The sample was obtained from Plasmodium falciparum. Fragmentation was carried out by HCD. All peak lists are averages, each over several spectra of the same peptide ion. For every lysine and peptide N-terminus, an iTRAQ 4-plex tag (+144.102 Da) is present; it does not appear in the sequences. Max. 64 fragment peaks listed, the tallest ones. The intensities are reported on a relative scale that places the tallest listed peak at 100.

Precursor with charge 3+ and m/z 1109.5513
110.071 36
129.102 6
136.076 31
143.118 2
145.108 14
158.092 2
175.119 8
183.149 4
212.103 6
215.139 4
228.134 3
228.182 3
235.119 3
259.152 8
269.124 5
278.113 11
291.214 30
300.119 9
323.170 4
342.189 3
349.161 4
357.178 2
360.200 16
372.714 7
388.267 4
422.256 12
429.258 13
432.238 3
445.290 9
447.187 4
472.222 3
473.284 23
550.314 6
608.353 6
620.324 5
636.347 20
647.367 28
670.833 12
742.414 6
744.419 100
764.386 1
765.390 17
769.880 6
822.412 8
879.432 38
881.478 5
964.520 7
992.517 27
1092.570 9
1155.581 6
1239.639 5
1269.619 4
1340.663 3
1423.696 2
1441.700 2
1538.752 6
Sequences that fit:
- NTLYEGGIYNATLSFPSDFPNHPPQMK: 99%
Modifications: only the fixed ones; Chemical formula: C146[13C]6H224N36[15N]2O44S; Calculated monoisotopic mass: 3325.6321 Da; Explained intensity: 89%; Cleavages seen: 21 of 26; Residues the ladder does not order: L13-F15, P16-D18, P20-N21
Peaks accounted for:
  110.071 immonium H
  136.076 immonium Y
  145.108 whole tag
  212.103 internal PN
  215.139 internal TL
  228.134 internal GGI
  235.119 internal HP
  259.152 b1
  278.113 internal YN
  291.214 y1
  300.119 internal PSD
  323.170 internal PPQ
  342.189 b2-H2O
  349.161 internal PNH
  357.178 internal EGGI
  360.200 b2
  372.714 y5++
  422.256 y2
  445.290 a3
  447.187 internal FPSD
  473.284 b3
  550.314 y3
  608.353 a4
  620.324 y9++
  636.347 b4
  647.367 y4
  744.419 y5
  765.390 b5
  769.880 y12++
  822.412 b6
  879.432 b7
  881.478 y6
  964.520 a8
  992.517 b8
  1092.570 y8
  1155.581 b9
  1239.639 y9
  1269.619 b10
  1340.663 b11
  1423.696 b12-H2O
  1441.700 b12
  1538.752 y12